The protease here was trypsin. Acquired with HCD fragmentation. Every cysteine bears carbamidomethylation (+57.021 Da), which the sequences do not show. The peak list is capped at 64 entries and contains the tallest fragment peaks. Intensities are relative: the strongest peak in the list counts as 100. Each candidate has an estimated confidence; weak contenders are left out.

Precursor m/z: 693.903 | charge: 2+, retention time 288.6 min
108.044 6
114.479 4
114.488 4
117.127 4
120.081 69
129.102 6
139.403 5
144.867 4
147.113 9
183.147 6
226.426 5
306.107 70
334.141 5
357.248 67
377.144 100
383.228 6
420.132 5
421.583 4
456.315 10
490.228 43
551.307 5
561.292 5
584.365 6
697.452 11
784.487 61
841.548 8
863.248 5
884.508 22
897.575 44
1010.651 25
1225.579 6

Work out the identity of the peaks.
| m/z | ion |
|---|---|
| 120.081 | imm. F |
| 129.102 | y1-H2O |
| 147.113 | y1 |
| 306.107 | b2 |
| 357.248 | y3 |
| 377.144 | b3 |
| 456.315 | y4 |
| 490.228 | b4 |
| 697.452 | y6 |
| 784.487 | y7 |
| 897.575 | y8 |
| 1010.651 | y9 |

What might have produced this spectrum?
(carb)-DFALLSLQVPLK - 0.99